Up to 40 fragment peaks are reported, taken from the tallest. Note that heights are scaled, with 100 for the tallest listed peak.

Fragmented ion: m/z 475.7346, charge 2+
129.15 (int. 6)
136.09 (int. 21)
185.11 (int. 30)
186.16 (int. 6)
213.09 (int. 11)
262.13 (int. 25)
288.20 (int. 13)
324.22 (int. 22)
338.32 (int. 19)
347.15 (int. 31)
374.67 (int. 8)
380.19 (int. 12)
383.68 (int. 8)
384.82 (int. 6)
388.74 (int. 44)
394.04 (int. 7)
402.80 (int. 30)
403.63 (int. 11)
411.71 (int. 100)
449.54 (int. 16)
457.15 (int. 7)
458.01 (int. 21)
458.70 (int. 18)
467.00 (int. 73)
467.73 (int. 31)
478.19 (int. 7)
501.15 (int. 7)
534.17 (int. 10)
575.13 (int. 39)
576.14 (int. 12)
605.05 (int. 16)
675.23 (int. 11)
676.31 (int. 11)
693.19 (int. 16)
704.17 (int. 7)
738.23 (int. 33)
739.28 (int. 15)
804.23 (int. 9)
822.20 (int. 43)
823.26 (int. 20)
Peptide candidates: {"QM(ox)AAEKEK": 0.80}
Neutral mass: 949.455 Da
Labelled peaks:
129.15 → y1-H2O
338.32 → y6^2+ or b6^2+
347.15 → b3
402.80 → b7^2+ or y7-H2O^2+
411.71 → y7^2+
467.00 → precursor-H2O^2+
675.23 → b6 or y6
804.23 → b7
822.20 → y7
823.26 → y7 M+1

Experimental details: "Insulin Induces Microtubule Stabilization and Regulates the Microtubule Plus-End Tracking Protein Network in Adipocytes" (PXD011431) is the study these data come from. Species in the dataset: Rattus norvegicus and Mus musculus. Low-resolution MS/MS; allow 0.5 m/z on fragment masses.